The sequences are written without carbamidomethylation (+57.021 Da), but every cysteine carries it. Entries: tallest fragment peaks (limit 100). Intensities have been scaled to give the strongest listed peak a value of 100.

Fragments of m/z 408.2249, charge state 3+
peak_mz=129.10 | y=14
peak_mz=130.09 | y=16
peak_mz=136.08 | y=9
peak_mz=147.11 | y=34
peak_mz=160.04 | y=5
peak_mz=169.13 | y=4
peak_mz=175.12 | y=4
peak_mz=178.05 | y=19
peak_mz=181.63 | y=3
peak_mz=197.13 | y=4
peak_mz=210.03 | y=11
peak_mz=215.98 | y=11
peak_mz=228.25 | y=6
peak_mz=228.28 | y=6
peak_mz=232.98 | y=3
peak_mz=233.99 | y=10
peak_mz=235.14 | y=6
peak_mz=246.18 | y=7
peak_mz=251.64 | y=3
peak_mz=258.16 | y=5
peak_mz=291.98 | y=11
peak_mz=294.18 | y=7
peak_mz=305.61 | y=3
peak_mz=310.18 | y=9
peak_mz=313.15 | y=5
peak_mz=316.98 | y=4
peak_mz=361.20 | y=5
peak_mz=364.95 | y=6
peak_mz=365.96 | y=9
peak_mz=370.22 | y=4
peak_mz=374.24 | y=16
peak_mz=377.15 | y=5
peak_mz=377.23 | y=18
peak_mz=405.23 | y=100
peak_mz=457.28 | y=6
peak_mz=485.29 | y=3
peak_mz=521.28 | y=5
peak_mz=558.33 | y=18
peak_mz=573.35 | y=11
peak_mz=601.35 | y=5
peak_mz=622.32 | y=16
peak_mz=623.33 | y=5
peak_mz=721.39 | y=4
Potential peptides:
1. RTFPVTM[Oxidation]GAVK: 0.99
Elemental formula: C54H91N15O15S
Theoretical neutral mass: 1221.6540 Da
Mass error: -0.9 ppm
Protein match: Vitellogenin-2-like (LOC112466671, A0A6J1R8W1)
Position in protein: 327-337
Residues the ladder does not order: R1-T2, G8-A9
Annotation: {"405.23": "b3", "147.11": "y1", "377.23": "a3", "558.33": "y6-CH4SO", "130.09": "y1-NH3", "374.24": "y4", "129.10": "y1-H2O", "573.35": "a5", "246.18": "y2", "457.28": "y5-CH4SO", "521.28": "y5", "601.35": "b5", "258.16": "b2", "377.15": "internal-TM[Oxidation]GA", "361.20": "y7^2+", "169.13": "internal-PV-CO", "721.39": "y7", "197.13": "internal-PV", "251.64": "b4^2+"}

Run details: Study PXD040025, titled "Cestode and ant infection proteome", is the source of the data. Derived from Temnothorax nylanderi. The study asks how the cestode Anomotaenia brevis changes its ant intermediate host Temnothorax nylanderi, which lives longer and changes behaviour and colour when infected. Haemolymph proteomes of infected ants and uninfected ants were compared to find parasite-secreted proteins and shifts in host proteins. The enzyme used for digestion was trypsin. Measured on Q Exactive HF (HCD).